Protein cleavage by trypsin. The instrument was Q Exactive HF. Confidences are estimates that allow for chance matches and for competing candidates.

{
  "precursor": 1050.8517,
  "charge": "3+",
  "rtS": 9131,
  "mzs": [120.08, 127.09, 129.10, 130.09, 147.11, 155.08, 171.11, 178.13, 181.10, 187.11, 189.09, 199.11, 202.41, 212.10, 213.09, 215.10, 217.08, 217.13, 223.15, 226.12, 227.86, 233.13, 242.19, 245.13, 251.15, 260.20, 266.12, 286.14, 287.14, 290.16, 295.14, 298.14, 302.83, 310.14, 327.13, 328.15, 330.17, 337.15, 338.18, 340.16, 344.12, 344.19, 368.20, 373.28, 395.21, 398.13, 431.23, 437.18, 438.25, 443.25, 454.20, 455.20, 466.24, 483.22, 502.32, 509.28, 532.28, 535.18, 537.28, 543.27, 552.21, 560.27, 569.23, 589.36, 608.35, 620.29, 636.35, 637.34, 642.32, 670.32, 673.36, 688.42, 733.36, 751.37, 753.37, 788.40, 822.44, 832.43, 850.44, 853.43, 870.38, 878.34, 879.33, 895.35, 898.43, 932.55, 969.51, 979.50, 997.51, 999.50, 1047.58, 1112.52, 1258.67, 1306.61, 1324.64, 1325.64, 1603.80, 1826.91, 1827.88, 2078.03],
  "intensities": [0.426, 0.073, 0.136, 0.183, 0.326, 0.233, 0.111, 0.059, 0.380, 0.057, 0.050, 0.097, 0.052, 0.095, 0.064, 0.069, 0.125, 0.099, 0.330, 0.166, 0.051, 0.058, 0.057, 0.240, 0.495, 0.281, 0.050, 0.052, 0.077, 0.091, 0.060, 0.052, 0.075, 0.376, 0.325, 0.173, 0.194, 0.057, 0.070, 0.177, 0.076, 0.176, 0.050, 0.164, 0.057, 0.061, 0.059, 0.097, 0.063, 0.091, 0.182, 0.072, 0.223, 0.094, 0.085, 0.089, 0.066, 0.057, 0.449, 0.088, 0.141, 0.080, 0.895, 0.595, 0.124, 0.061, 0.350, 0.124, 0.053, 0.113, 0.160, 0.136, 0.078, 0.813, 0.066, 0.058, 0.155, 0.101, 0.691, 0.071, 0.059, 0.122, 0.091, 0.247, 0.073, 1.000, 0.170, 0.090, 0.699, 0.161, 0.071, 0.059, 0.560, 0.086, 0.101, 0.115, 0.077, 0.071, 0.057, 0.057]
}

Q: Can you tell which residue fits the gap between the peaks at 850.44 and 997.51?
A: Difference 147.07, in line with phenylalanine (F) (residue mass 147.07).

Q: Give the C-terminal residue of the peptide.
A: K = lysine.

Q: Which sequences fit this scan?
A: HLSGAAVDVFPTEPGANNDPNDPFVSELIK
Reliability: confident, 99%

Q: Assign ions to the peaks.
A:
* 120.08 = F immonium
* 127.09 = PG-CO internal
* 129.10 = y_1-H2O+
* 130.09 = y_1-NH3+
* 147.11 = y_1+
* 155.08 = PG internal
* 171.11 = AV internal
* 181.10 = PT-H2O internal
* 187.11 = VS internal
* 189.09 = SE-CO internal
* 199.11 = PT internal
* 212.10 = PN internal
* 213.09 = DP internal
* 215.10 = VD internal
* 217.08 = SE internal
* 217.13 = FP-CO internal
* 223.15 = a_2+
* 226.12 = PGA internal
* 242.19 = y_2-H2O+
* 245.13 = FP internal
* 251.15 = b_2+
* 260.20 = y_2+
* 286.14 = AVD internal
* 287.14 = SGAA internal
* 310.14 = PTE-H2O internal
* 327.13 = NDP internal
* 328.15 = PTE internal
* 330.17 = SEL internal
* 338.18 = b_3+
* 340.16 = PGAN internal
* 344.12 = NND internal
* 344.19 = VFP internal
* 373.28 = y_3+
* 395.21 = b_4+
* 431.23 = PFVS internal
* 438.25 = a_5+
* 443.25 = SELI internal
* 454.20 = PGANN internal
* 466.24 = b_5+
* 502.32 = y_4+
* 509.28 = a_6+
* 537.28 = b_6+
* 560.27 = PFVSE internal
* 569.23 = PGANND internal
* 589.36 = y_5+
* 608.35 = a_7+
* 636.35 = b_7+
* 670.32 = PNDPFV internal
* 673.36 = PFVSEL internal
* 688.42 = y_6+
* 733.36 = b_8-H2O+
* 751.37 = b_8+
* 832.43 = b_9-H2O+
* 850.44 = b_9+
* 932.55 = y_8+
* 969.51 = a_10+
* 979.50 = b_10-H2O+
* 997.51 = b_10+
* 1047.58 = y_9+
* 1258.67 = y_11+